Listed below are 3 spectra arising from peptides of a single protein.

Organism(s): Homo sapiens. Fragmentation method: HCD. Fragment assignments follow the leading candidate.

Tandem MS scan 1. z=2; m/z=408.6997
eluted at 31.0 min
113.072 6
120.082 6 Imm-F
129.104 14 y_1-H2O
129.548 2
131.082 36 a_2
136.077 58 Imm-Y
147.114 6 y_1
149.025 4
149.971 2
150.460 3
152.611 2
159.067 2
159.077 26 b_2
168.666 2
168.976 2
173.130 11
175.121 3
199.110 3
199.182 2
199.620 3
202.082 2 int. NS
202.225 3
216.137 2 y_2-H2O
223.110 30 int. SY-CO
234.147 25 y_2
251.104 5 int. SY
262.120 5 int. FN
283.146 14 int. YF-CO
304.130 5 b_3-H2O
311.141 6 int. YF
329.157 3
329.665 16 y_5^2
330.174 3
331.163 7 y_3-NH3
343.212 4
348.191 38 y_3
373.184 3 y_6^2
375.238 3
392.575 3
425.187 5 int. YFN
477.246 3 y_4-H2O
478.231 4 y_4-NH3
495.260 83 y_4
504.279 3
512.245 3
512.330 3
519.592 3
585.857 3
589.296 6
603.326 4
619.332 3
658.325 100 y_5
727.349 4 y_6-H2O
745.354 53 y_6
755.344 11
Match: ASYFNSK 0.99

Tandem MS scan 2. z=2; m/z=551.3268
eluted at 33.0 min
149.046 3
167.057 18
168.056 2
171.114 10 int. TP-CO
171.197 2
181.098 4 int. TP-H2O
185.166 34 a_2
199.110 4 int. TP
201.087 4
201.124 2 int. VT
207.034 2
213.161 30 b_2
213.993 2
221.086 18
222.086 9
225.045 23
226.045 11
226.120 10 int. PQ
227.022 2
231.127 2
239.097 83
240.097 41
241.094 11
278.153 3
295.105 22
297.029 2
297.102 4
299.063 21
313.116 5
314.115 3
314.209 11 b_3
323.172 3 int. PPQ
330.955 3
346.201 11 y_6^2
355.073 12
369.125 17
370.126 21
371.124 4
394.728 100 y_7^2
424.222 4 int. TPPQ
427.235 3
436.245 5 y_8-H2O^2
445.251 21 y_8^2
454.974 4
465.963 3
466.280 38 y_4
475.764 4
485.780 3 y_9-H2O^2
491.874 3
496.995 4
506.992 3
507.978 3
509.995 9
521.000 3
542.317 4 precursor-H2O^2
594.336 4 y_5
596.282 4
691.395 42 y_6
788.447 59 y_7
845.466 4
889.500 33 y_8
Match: LVTPPQPPPR 0.99

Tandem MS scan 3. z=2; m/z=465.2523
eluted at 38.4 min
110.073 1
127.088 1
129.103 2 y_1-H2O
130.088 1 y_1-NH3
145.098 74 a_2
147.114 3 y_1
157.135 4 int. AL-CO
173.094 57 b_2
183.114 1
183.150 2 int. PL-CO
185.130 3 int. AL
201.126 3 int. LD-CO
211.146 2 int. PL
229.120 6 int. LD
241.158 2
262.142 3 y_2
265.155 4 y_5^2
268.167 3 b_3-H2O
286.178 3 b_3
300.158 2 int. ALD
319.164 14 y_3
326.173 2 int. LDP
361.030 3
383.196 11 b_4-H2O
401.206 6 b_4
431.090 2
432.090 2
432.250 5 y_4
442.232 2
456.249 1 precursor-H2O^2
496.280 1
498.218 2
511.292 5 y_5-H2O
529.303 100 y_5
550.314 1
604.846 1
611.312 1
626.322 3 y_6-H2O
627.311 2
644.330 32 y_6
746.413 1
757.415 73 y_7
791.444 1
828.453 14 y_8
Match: TALDPLGDK 0.99

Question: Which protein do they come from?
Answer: Disabled homolog 2 (DAB2, P98082).

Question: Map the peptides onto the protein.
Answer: LVTPPQPPPR (616-625), TALDPLGDK (638-646), ASYFNSK (683-689).

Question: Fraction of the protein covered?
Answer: They cover 3% of the protein, 26 of its 770 residues.